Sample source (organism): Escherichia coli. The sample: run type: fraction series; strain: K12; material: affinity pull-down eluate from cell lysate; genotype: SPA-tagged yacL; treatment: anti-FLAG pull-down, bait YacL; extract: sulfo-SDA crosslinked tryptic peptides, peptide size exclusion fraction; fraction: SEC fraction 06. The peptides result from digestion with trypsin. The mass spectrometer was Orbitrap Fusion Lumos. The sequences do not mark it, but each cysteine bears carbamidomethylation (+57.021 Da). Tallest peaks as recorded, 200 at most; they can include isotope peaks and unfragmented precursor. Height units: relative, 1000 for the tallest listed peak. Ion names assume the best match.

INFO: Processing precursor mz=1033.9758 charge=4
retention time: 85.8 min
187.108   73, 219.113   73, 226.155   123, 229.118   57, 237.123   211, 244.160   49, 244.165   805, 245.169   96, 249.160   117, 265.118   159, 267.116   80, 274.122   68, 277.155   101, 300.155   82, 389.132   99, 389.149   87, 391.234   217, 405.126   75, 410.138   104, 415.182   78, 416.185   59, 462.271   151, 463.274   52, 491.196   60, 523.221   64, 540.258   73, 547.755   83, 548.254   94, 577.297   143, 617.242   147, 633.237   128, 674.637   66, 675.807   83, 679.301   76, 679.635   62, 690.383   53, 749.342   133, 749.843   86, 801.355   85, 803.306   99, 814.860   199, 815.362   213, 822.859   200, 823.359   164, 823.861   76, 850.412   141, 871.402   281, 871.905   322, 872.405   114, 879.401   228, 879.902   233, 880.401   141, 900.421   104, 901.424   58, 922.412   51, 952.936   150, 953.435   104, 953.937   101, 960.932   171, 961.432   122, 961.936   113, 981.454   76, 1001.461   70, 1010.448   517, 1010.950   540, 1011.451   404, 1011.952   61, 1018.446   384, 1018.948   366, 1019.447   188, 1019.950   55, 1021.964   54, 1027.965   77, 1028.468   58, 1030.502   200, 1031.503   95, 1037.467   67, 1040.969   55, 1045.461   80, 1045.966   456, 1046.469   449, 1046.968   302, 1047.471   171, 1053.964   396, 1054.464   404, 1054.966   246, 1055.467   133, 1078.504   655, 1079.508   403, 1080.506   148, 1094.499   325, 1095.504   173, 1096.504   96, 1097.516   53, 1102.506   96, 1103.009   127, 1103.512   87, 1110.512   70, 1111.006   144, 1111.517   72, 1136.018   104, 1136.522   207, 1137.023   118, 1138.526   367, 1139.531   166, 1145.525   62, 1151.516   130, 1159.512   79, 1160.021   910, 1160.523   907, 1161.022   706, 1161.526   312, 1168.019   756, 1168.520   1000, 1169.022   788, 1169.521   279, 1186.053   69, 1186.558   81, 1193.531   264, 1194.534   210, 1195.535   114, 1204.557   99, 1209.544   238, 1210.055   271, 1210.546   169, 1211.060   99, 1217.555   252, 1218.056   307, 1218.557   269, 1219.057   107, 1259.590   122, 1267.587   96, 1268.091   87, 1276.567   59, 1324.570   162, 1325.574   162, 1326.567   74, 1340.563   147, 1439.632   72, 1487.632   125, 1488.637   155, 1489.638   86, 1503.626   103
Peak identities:
- 244.165: y2 +PK
- 391.234: y3 +F
- 462.271: y4 +A
- 577.297: y5 +D
- 690.383: y6 +L
- 850.412: y7 +C
- 981.454: y8 +M
- 1078.504: y9 +P
- 1193.531: y10 +D
- 1324.570: y11 +M
- 1487.632: y12 +Y
- 265.118: b2 +TY
- 801.355: b7
- 900.421: b8 +V
- 1001.461: b9 +T
- 1138.526: b10 +H
- 675.807: b12 2+ +PD
- 749.342: b13 2+ +F
- 822.859: b14 2+ +M[Oxidation]
- 879.401: b15 2+ +L
- 960.932: b16 2+ +Y
- 1018.446: b17 2+ +D
- 679.301: b17 3+
- 1053.964: b18 2+ +A
- 1110.512: b19 2+ +L
- 1168.019: b20 2+ +D
- 1217.555: b21 2+ +V
- 226.155: y2-H2O
- 1159.512: b20-NH3 2+
- 237.123: a2
- 219.113: AF internal
- 229.118: LD internal
- 249.160: YL-CO internal
- 274.122: CL internal
- 277.155: YL internal
- 300.155: DAL internal
- 389.132: PMC internal
- 389.149: CLD internal
- 410.138: DFM[Oxidation] internal
- 415.182: DALD internal
- 523.221: DFM[Oxidation]L internal
- 617.242: PMCLD internal
- 245.169: y2 isotope
- 463.274: y4 isotope
- 679.635: b17 3+ isotope
- 749.843: b13 2+ isotope
- 823.359: b14 2+ isotope
- 823.861: b14 2+ 2nd isotope
- 879.902: b15 2+ isotope
- 880.401: b15 2+ 2nd isotope
- 901.424: b8 isotope
- 961.432: b16 2+ isotope
- 961.936: b16 2+ 2nd isotope
- 1018.948: b17 2+ isotope
- 1019.447: b17 2+ 2nd isotope
- 1019.950: b17 2+ 3rd isotope
- 1054.464: b18 2+ isotope
- 1054.966: b18 2+ 2nd isotope
- 1055.467: b18 2+ 3rd isotope
- 1079.508: y9 isotope
- 1080.506: y9 2nd isotope
- 1111.006: b19 2+ isotope
- 1111.517: b19 2+ 2nd isotope
- 1139.531: b10 isotope
- 1168.520: b20 2+ isotope
- 1169.022: b20 2+ 2nd isotope
- 1169.521: b20 2+ 3rd isotope
- 1194.534: y10 isotope
- 1195.535: y10 2nd isotope
- 1218.056: b21 2+ isotope
- 1218.557: b21 2+ 2nd isotope
- 1219.057: b21 2+ 3rd isotope
- 1325.574: y11 isotope
- 1326.567: y11 2nd isotope
- 1488.637: y12 isotope
- 1489.638: y12 2nd isotope
Candidate: TYLNGDHVTHPDFM[Oxidation]LYDALDVVLYMDPMCLDAFPK - strong; else TYLNGDHVTHPDFMLYDALDVVLYM[Oxidation]DPMCLDAFPK - very weak
These differ only in where the modification sits.
Modifications: oxidation on M14; Monoisotopic mass: 4131.8767 Da; Precursor error: -0.6 ppm; Share of listed intensity explained: 55%; Bond coverage: 26 of 34; From protein: Glutathione S-transferase class-mu 26 kDa isozyme (P08515); Species: Schistosoma japonicum; Neutral mass: 4131.874 Da